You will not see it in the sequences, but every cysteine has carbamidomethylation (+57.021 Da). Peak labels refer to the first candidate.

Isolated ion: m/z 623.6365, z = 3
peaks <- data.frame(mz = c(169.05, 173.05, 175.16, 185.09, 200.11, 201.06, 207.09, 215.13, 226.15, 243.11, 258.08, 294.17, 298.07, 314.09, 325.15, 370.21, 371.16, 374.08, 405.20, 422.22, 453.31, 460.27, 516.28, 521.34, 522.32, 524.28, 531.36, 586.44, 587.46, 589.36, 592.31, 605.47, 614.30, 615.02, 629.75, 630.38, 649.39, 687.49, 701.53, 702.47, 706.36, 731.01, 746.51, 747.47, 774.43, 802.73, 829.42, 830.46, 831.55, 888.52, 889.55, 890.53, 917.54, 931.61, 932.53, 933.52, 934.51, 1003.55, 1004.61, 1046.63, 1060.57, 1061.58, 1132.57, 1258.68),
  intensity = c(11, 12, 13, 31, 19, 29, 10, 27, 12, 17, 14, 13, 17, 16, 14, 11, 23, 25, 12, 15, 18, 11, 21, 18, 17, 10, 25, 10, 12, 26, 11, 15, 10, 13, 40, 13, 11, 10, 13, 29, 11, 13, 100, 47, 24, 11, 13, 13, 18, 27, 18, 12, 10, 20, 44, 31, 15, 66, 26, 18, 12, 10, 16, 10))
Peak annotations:
* 185.09 = y1 +R(+10.01)
* 531.36 = y4 +PLK(+8.01)
* 701.53 = y6 +GI
* 830.46 = y7 +E
* 917.54 = y8 +S
* 1046.63 = y9 +E
* 524.28 = y9^2
* 1258.68 = y11 +PD
* 629.75 = y11^2
* 687.49 = y12^2 +D
* 731.01 = y13^2 +S
* 774.43 = y14^2 +S
* 175.16 = b2 +SS
* 294.17 = a3
Ranked matches: {"SSFSSDPDESEGIPLK(+8.01)R(+10.01)": "99%"}
Modified residues: a heavy SILAC label on K16 and a heavy SILAC label on R17 | Formula: C66[13C]12H123N15[15N]6O31 | Theoretical neutral mass: 1867.8919 Da | Bonds covered: 11 of 16 | Residues the ladder does not order: P7-D8, G12-I13, P14-K16

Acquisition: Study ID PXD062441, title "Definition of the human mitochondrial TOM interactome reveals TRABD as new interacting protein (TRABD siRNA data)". Sample source (organism): Homo sapiens. Experimental condition: strain: HEK293 Flp-In T-REx; material: whole cell lysate; medium: SILAC DMEM high glucose with 10% dialyzed FBS; time: 72 h after siRNA transfection; silac mix: TRABD siRNA versus non-targeting siRNA. The peptides result from digestion with trypsin. Instrument: Orbitrap Ascend (fragmentation by HCD). MS2 resolution: low (0.5 m/z tolerance).